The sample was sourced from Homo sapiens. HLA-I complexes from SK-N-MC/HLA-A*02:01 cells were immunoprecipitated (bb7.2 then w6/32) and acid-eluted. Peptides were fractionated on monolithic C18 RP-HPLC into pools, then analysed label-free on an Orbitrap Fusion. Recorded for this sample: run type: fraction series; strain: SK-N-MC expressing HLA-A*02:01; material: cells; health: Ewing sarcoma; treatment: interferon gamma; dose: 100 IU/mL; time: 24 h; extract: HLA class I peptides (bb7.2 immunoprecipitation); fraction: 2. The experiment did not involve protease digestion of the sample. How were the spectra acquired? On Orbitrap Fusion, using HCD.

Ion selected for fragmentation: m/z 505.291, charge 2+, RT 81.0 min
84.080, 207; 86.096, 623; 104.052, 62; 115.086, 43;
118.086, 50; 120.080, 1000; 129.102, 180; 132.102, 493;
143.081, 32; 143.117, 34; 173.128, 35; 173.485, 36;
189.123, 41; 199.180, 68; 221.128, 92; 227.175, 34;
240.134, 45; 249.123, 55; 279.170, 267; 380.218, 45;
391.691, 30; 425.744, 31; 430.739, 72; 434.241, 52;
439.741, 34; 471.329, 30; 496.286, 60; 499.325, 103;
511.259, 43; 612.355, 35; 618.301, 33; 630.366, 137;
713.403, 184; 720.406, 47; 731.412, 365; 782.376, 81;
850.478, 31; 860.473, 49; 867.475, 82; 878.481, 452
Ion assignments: y(1) +L = 132.102; y(2) +F = 279.170; y(3) +T = 380.218; y(4) +M = 511.259; b(5) = 499.325; b(6) +M = 630.366; b(7) +T = 731.412; b(8) +F = 878.481; b(8)^2 = 439.741; b(6)-H2O = 612.355; b(7)-H2O = 713.403; b(8)-H2O = 860.473; b(8)-H2O^2 = 430.739; a(5) = 471.329; prec-H2O^2 = 496.286; TF-CO internal = 221.128; TF internal = 249.123; immonium K-NH3 = 84.080; immonium L/I = 86.096; immonium M = 104.052; immonium F = 120.080
Putative peptide: KIGTVMTFL (99%)
PTMs: none; Matched intensity: 82%; Protein: D-dopachrome decarboxylase (DDT, P30046); Species: Homo sapiens; Neutral mass: 1008.567 Da